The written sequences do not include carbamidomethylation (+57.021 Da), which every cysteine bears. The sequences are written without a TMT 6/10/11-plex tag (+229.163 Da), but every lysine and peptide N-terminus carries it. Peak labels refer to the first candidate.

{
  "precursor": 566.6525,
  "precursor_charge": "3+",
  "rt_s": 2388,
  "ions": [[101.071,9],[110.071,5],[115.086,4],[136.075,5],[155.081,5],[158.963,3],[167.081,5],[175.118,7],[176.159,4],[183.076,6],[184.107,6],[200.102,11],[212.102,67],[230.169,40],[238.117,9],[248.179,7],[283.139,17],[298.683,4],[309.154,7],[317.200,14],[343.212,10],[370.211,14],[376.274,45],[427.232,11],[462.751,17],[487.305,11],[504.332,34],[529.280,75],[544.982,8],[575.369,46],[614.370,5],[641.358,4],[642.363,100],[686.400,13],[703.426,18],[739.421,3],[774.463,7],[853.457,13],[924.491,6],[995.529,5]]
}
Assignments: y1 (376.274); y2 (504.332); y3 (575.369); y4 (703.426); y5 (774.463); b1 (317.200); b3 (529.280); b4 (642.363); b5 (739.421); b6 (853.457); b7 (924.491); b8 (995.529); y2-17 (487.305); y4-17 (686.400); a4 (614.370); internal PN-28 (184.107); internal AQ (200.102); internal PN (212.102); internal PNA (283.139); immonium Q (101.071); intact tag (230.169)
Leading candidate: SPDLPNAAQAQK (confidence 90%)
Modifications: only the fixed ones
Theoretical neutral mass: 1696.9514 Da
Bonds covered: 10 of 11
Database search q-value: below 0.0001
Protein: SWI/SNF-related matrix-associated actin-dependent regulator of chromatin subfamily A member 5 (Smarca5, Q91ZW3)
Position in protein: 802-813
Taxon: Mus musculus

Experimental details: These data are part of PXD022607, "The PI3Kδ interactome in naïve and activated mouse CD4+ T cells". Sample: Mus musculus. Conditions of this sample: material: CD4+ T cell blasts; extract: streptavidin affinity purification; mixed: p110δ-AviTag vs control pull-down, unstimulated vs TCR-stimulated. Proteins were proteolysed with trypsin. For these measurements the instrument was Q Exactive Plus and fragmentation was done by HCD.